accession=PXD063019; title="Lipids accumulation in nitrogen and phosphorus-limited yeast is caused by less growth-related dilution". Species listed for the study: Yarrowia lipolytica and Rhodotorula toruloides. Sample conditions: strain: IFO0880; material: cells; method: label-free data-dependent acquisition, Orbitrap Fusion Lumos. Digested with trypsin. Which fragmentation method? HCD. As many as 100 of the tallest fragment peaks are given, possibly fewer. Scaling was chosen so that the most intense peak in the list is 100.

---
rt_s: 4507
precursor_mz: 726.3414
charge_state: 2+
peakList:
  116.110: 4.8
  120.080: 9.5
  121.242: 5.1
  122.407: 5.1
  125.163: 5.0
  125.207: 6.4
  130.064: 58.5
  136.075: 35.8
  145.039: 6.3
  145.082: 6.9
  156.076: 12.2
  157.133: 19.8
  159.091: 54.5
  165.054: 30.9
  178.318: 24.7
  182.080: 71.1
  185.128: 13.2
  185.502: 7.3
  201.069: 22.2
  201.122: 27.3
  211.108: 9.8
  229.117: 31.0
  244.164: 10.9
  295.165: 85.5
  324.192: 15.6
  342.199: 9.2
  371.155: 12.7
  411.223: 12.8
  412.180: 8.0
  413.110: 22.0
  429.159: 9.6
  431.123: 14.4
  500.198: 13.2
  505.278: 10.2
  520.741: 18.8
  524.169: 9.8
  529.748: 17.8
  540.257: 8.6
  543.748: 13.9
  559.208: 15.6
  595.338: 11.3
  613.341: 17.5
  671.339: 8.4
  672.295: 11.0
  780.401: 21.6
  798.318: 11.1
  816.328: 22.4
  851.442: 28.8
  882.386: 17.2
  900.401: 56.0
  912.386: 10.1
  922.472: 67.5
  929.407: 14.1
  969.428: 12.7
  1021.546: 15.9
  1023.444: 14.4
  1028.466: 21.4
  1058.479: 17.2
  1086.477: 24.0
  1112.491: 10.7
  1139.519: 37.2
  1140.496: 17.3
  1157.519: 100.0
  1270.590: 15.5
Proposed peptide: EVLSGGQNDWALY
Reliability: secure
PTMs: none
Molecular formula: C65H94N16O22
Error: -3.2 ppm
Observed mass: 1450.668 Da
Termini: one end was not made by the enzyme
Order not shown by the fragments: E1-V2, G5-Q7, N8-D9
Fragment annotation: 182.080 y1 +Y, 295.165 y2 +L, 1023.444 y9, 229.117 b2 +EV, 342.199 b3 +L, 671.339 b7, 900.401 b9 +ND, 1086.477 b10 +W, 1157.519 b11 +A, 1270.590 b12 +L, 211.108 b2-H2O, 324.192 b3-H2O, 411.223 b4-H2O, 882.386 b9-H2O, 1139.519 b11-H2O, 1140.496 b11-NH3, 201.122 a2, 1058.479 a10, 157.133 internal AL-CO, 185.128 internal AL, 136.075 immonium Y, 159.091 immonium W